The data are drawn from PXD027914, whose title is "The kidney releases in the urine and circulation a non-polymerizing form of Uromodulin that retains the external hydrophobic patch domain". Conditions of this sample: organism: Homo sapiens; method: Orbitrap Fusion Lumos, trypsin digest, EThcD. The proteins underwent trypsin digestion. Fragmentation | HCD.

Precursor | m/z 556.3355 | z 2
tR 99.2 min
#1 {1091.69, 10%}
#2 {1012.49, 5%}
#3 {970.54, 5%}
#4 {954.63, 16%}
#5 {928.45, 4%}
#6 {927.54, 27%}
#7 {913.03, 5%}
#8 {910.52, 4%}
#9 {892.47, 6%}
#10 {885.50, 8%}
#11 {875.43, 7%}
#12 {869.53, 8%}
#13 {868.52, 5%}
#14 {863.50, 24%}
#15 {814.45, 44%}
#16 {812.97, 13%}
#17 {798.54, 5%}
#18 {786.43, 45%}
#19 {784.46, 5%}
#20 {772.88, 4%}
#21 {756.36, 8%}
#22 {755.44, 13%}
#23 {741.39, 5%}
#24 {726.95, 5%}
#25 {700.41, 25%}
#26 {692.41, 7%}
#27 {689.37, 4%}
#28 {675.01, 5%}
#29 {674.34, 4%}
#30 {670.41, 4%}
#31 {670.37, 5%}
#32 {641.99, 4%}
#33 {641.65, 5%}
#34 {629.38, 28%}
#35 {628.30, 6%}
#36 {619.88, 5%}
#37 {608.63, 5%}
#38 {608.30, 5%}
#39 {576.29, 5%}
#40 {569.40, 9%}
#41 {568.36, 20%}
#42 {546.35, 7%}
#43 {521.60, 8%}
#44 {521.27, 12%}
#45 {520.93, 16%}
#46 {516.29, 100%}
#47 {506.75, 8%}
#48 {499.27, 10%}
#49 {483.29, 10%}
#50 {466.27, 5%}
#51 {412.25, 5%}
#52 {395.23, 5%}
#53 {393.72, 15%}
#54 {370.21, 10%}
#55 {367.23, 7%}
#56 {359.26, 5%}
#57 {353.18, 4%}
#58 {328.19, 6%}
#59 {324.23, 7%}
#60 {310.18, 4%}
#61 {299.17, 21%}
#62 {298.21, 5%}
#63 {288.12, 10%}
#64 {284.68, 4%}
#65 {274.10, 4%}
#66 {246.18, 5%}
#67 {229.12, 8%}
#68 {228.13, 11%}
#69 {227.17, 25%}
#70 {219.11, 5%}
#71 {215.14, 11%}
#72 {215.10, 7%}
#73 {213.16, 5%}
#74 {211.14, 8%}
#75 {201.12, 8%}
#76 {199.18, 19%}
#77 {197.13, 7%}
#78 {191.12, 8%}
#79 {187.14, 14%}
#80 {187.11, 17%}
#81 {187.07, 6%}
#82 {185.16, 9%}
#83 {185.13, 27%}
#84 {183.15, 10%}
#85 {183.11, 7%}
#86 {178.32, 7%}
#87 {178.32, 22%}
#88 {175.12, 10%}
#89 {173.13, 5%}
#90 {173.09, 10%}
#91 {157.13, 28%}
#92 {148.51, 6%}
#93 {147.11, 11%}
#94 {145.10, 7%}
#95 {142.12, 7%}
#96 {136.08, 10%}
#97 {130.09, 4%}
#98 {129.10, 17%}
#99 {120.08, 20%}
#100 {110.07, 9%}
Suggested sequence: AILNALPPFR (99%)
Modifications: none | Molecular formula: C53H86N14O12 | Calculated mass: 1110.6550 Da | Mass error: +1.3 ppm | Cleavages seen: 6 of 9 | Neutral mass: 1110.656 Da | Residues whose order the peaks leave open: A1-I2, P7-F9
Fragment ions:
Imm-F: 120.08
a2+: 157.13
y1+: 175.12
b2+: 185.13
b3+: 298.21
int(LNA): 299.17
b4-NH3+: 395.23
b4+: 412.25
b5-NH3+: 466.27
b5+: 483.29
y4-NH3+: 499.27
y4+: 516.29
y5+: 629.38
y6+: 700.41
y7+: 814.45
y8-NH3+: 910.52
y8+: 927.54
Apparently also in the isolation window: LTADVTGDLTFHGVTKPILVK (4+, m/z 557.07): y1+ 147.11, b2+ 215.14, y2+ 246.18, y3+ 359.26, y5+ 569.40, y7+ 798.54, y9+ 954.63, y10+ 1091.69